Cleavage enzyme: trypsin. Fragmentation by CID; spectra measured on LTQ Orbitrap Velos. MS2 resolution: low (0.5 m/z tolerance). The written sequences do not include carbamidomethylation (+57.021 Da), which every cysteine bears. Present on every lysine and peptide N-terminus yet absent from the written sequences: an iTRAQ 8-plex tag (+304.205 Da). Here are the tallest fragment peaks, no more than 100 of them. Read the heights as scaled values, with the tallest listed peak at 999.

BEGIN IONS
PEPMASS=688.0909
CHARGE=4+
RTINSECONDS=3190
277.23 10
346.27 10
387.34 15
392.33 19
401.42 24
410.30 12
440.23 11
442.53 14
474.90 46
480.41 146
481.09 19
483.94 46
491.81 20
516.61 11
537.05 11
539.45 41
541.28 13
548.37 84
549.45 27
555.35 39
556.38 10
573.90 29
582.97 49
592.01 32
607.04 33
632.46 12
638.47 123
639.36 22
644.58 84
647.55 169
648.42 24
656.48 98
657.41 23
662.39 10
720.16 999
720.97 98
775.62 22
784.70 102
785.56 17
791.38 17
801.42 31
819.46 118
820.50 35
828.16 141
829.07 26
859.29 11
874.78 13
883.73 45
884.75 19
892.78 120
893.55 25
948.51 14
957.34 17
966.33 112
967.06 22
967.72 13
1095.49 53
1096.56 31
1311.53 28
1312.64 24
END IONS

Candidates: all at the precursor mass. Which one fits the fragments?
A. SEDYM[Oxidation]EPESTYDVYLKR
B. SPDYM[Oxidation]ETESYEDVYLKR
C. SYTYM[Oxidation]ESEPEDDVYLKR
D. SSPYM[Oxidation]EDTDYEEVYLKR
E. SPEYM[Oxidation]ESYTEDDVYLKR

Candidate C. b and y ions that find a matching peak: 8 for A, 7 for B, 18 for C, 7 for D and 8 for E.

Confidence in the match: 99%
What each peak is: 491.81 y5++, 607.04 y7++, 720.16 y9++, 480.41 y9+++, 784.70 y10++, 828.16 y11++, 892.78 y12++, 644.58 y13+++, 555.35 b2, 819.46 b4, 1095.49 b6, 548.37 b6++, 1311.53 b8, 775.62 y10-H2O++, 801.42 b4-H2O, 647.55 b8-H2O++, 638.47 b3-H2O or y13-H2O+++, 656.48 b3 or b8++, 966.33 y13++ or b5, 556.38 b2 13C, 820.50 b4 13C, 1096.56 b6 13C, 1312.64 b8 13C